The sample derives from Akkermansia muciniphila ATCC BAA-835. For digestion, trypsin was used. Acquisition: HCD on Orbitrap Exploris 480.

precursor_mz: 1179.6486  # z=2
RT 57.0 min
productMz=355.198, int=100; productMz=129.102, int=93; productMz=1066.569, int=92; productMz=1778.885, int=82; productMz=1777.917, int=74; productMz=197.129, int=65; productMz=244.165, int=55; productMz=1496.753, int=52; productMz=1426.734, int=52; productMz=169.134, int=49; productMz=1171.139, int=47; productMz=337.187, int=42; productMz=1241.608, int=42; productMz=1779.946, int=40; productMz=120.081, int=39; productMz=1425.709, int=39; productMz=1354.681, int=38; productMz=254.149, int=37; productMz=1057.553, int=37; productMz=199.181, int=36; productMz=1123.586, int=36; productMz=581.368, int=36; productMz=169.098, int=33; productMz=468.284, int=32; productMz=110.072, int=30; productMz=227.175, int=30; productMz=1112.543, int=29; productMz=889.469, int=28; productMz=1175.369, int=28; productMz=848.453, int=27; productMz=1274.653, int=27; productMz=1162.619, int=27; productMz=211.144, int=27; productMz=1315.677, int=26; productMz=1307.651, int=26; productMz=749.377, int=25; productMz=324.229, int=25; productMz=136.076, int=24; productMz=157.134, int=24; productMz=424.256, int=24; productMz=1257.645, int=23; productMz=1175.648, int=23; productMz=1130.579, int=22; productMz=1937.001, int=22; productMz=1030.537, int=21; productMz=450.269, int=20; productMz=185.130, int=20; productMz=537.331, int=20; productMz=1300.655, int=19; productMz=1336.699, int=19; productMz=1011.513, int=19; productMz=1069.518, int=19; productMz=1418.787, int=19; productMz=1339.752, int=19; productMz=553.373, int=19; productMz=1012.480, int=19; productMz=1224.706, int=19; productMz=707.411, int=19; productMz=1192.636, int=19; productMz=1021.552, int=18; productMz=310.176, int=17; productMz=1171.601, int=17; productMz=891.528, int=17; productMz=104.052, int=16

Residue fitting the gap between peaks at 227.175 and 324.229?
With a residue mass of 97.053, proline (P) matches the gap of 97.054.

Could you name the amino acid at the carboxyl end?
Residue: lysine (K).

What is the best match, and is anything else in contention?
ILPVGTPALAALETYVSMACLPK (0.99)

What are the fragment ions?
244.17: y2, 749.38: y7, 848.45: y8, 1011.51: y9, 1112.54: y10, 1241.61: y11, 1354.68: y12, 1425.71: y13, 1496.75: y14, 1777.92: y17, 889.47: y17^2, 1066.57: y21^2, 227.18: b2, 324.23: b3, 581.37: b6, 129.10: y1-H2O, 1057.55: y21-H2O^2, 199.18: a2, 553.37: a6, 1171.14: parent-NH3^2, 254.15: internal PVG, 355.20: internal PVGT, 424.26: internal PALAA, 104.05: imm. M, 136.08: imm. Y

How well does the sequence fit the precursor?
We calculate m/z 1179.6442, so the error is +3.7 ppm.

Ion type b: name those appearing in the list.
b2, b3 and b6.

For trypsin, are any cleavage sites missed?
No missed sites.